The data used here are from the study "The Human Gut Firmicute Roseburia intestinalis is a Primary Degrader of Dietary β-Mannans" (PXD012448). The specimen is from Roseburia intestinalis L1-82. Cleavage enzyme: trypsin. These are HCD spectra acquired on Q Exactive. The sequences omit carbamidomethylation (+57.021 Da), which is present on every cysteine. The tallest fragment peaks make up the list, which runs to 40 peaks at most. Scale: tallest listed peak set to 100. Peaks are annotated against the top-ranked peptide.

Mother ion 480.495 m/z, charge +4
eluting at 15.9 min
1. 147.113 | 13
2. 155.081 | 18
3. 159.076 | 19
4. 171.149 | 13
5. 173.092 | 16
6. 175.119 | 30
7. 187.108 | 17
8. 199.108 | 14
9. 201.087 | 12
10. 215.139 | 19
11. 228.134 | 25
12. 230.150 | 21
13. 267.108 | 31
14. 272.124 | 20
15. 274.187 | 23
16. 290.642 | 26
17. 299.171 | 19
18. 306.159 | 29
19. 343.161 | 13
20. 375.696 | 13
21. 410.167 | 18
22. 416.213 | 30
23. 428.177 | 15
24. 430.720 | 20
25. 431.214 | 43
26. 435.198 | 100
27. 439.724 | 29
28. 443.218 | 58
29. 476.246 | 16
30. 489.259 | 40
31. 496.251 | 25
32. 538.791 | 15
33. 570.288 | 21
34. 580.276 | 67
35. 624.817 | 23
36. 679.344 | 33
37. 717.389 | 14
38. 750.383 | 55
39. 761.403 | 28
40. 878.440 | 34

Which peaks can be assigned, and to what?
175.119 → y1+
306.159 → y2+
443.218 → y3+
580.276 → y4+
290.642 → y4++
679.344 → y5+
750.383 → y6+
375.696 → y6++
878.440 → y7+
439.724 → y7++
489.259 → y8++
538.791 → y9++
624.817 → y11++
230.150 → b2+
416.213 → b4+
570.288 → b6+
431.214 → y7-NH3++
155.081 → internal PG
159.076 → internal GT
228.134 → internal VQ
272.124 → internal GDV
299.171 → internal VQA
428.177 → internal PGTGD

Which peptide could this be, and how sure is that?
TKGEPGTGDVVQAVHHMR (confident, 99%)